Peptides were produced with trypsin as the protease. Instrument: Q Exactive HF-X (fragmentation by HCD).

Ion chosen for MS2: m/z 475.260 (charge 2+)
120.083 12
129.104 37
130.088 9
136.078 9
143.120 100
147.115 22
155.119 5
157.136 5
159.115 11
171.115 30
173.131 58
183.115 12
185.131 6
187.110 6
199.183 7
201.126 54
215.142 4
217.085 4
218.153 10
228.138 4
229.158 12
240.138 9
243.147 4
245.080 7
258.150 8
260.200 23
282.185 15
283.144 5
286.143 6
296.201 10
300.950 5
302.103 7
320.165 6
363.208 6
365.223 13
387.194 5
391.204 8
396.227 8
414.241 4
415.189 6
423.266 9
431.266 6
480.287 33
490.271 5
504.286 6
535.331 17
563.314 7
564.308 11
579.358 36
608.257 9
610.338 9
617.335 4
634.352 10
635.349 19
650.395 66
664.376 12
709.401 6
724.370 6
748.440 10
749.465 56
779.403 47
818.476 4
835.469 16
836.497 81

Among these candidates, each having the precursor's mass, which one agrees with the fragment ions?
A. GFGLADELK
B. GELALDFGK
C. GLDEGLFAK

C = GLDEGLFAK. Tally of matched b and y ions: 2 for A, 1 for B and 9 for C.

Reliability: 0.99
Labelled peaks: 143.120 a2 | 201.126 y2-NH3 | 779.403 y7 | 129.104 y1-H2O | 171.115 b2 | 147.115 y1 | 535.331 y5 | 365.223 y3 | 120.083 F immonium | 664.376 y6 | 218.153 y2 | 130.088 y1-NH3 | 258.150 a3 | 302.103 DEG internal | 286.143 b3 | 415.189 b4 | 387.194 a4